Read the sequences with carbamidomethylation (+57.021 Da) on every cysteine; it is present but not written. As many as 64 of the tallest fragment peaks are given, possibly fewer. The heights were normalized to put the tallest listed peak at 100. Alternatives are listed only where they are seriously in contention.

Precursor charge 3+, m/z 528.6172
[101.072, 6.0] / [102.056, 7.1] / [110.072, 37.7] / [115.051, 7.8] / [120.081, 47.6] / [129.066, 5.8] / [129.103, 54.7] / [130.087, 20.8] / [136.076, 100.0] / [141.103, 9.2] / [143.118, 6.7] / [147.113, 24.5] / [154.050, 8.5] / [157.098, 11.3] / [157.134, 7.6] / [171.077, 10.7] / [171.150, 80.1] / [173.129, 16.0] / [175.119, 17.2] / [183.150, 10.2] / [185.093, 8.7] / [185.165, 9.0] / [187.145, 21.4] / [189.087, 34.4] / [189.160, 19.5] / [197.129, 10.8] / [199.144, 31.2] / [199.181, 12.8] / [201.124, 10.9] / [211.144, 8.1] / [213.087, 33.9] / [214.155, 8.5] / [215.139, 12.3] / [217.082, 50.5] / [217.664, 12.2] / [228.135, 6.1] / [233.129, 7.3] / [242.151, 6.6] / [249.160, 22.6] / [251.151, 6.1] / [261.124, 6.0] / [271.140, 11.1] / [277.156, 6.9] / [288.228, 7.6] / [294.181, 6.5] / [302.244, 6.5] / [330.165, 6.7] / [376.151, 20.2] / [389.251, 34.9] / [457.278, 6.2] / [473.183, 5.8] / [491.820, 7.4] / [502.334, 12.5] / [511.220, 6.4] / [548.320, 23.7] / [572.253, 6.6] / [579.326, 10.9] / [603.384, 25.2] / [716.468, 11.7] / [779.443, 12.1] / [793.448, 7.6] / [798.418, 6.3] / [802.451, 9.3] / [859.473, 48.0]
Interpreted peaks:
- E immonium, 102.056
- y1-H2O, 129.103
- y1-NH3, 130.087
- Y immonium, 136.076
- y1, 147.113
- a2, 189.087
- b2, 217.082
- b3, 330.165
- int. PDY, 376.151
- y2, 389.251
- int. TIK(gg), 457.278
- y3, 502.334
- y4, 603.384
- y5, 716.468
Sequence: SELPDYYLTIK(gg)K (prob. 99%)
Molecular formula: C73H114N16O23
Monoisotopic mass: 1582.8243 Da
Precursor error: +3.5 ppm
Backbone bonds with an ion: 7 of 11
Protein: Protein polybromo-1 (PBRM1, Q86U86)
Protein's organism: Homo sapiens
Order not fixed by the main ion series: S1-E2, P4-Y7

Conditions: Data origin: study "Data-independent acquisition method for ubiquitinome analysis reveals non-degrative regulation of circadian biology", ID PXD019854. The sample analysed here came from Homo sapiens. The study develops a data-independent acquisition workflow for antibody-enriched diGly (ubiquitin remnant) peptides and applies it to TNF signaling and the circadian ubiquitinome in human cell lines. Protein cleavage by trypsin. Acquisition: HCD on Q Exactive.